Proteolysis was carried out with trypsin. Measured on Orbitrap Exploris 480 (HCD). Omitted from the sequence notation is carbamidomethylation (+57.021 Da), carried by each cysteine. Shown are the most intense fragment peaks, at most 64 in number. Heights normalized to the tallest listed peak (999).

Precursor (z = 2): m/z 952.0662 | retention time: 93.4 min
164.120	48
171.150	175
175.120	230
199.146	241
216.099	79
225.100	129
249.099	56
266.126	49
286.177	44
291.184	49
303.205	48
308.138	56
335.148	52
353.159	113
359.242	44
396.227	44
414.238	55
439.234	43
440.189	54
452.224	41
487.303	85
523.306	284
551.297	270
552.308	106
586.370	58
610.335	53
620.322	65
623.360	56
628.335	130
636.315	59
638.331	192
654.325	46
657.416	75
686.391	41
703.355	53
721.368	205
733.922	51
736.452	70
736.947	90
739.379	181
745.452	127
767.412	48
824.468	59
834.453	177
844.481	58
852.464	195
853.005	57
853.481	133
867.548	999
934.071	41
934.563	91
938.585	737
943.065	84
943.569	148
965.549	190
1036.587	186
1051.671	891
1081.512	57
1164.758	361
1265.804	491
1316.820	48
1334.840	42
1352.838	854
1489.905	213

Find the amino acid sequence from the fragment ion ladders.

From precursor m/z 952.0662 and charge 2+, the neutral mass comes to 1902.118 Da.

Stepping through the y ions from the C-terminus, beginning from water plus a proton (19.018):
y1 175.120: +156.102 = R
y3 359.242: +184.122 = a gap, perhaps A + L/I
y4 487.303: +128.061 = Q
y5 586.370: +99.067 = V
y6 657.416: +71.046 = A
y8 867.548: +210.132 = a gap, perhaps L/I + P
y9 938.585: +71.037 = A
y10 1051.671: +113.086 = L/I
y11 1164.758: +113.087 = L/I
y12 1265.804: +101.046 = T
y13 1352.838: +87.034 = S
y14 1489.905: +137.067 = H
Intact peptide (MH+) less the final y ion: 413.22 = a gap (residues unknown)

b ladder (N-terminus first), start = proton (1.007):
b2 199.146: +198.139 = possibly V + V
b3 286.177: +87.031 = S
b4 414.238: +128.061 = Q
b5 551.297: +137.059 = H
b6 638.331: +87.034 = S
b7 739.379: +101.048 = T
b8 852.464: +113.085 = L/I
b9 965.549: +113.085 = L/I
b10 1036.587: +71.038 = A

Sequence with mass gaps: <gap 198.139>SQHSTLLA<gap 210.132>AVQ<gap 184.122>R. Each L may be isoleucine.

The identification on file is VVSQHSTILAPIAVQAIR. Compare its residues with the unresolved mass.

198.139: VV, 198.137 by calculation
210.132: PI, 210.137 by calculation
184.122: AI, 184.121 by calculation
Whole peptide: calculated 1902.105 Da, measured 1902.118.

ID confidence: 99%
Marked peaks: 171.150 a2 | 175.120 y1 | 199.146 b2 | 216.099 int(SQ) | 225.100 int(HS) | 266.126 int(QH) | 286.177 b3 | 335.148 int(SQH-H2O) | 353.159 int(SQH) | 359.242 y3 | 396.227 b4-H2O | 414.238 b4 | 439.234 int(HSTI) | 440.189 int(SQHS) | 487.303 y4 | 523.306 a5 | 551.297 b5 | 586.370 y5 | 610.335 a6 | 620.322 b6-H2O | 638.331 b6 | 657.416 y6 | 721.368 b7-H2O | 736.452 y14-H2O^2+ | 736.947 y14-H2O^2+ M+1 | 739.379 b7 | 745.452 y14^2+ | 824.468 a8 | 834.453 b8-H2O | 844.481 y16-NH3^2+ | 852.464 b8 | 853.005 y16^2+ | 867.548 y8 | 938.585 y9 | 943.065 precursor-H2O^2+ | 943.569 precursor-H2O^2+ M+1 | 965.549 b9 | 1036.587 b10 | 1051.671 y10 | 1164.758 y11 | 1265.804 y12 | 1352.838 y13 | 1489.905 y14